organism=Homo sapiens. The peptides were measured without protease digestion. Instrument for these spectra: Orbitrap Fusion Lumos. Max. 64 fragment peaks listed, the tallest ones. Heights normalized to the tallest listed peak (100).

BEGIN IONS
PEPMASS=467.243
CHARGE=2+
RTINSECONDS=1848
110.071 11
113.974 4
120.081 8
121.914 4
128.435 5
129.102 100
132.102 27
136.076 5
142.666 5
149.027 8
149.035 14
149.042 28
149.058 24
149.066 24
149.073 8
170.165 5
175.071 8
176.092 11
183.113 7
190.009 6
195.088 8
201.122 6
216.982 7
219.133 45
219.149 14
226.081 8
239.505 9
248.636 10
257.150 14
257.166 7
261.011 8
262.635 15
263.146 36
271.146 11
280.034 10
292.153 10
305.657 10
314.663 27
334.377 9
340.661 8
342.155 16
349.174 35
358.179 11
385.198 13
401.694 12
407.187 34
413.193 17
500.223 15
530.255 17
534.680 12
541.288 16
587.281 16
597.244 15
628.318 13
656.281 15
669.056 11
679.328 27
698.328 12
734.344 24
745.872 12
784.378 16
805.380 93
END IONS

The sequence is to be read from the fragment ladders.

Taking the precursor at m/z 467.243 with its charge of 2+, we get a neutral mass of 932.471 Da.

Here is the y series, read from the C-terminus and starting from water plus a proton (19.018):
y1 132.102: +113.084 = L/I
y2 219.133: +87.031 = S
y? 530.255: +311.122 = an unread stretch
y? 587.281: +57.026 = G
y? 734.344: +147.063 = F
y? 805.380: +71.036 = A
Mass difference, last y ion to MH+: 128.10 = K

The b series is read from the N-terminus and starts from a proton (1.007):
b? 541.288: +540.281 = an unread stretch
b? 628.318: +87.030 = S
Interval from the last b ion to the full peptide (MH+ less H2O): 287.15 = tentatively M + R, order unknown

Given the precursor mass, the b ion at 541.288 and the y ion at 530.255 break bonds that are 137.06 apart: H
Given the precursor mass, the b ion at 628.318 and the y ion at 219.133 break bonds that are 87.03 apart: S

The matched peptide is KAFGHSSSL, calculated mass 932.472 Da. Caveat: nothing in these steps tells L from I.

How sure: 0.99
Ions assigned:
* 110.07 = Imm-H
* 120.08 = Imm-F
* 132.10 = y1
* 175.07 = int SS
* 183.11 = b2-NH3
* 195.09 = int GH
* 201.12 = y2-H2O
* 219.13 = y2
* 262.64 = b5-NH3^2
* 271.15 = b5^2
* 305.66 = b6-H2O^2
* 314.66 = b6^2
* 342.16 = int FGH
* 349.17 = b7-H2O^2
* 358.18 = b7^2
* 401.69 = b8^2
* 413.19 = int AFGH
* 530.26 = y5
* 541.29 = b5
* 587.28 = y6
* 628.32 = b6
* 698.33 = b7-NH3
* 734.34 = y7
* 784.38 = b8-H2O
* 805.38 = y8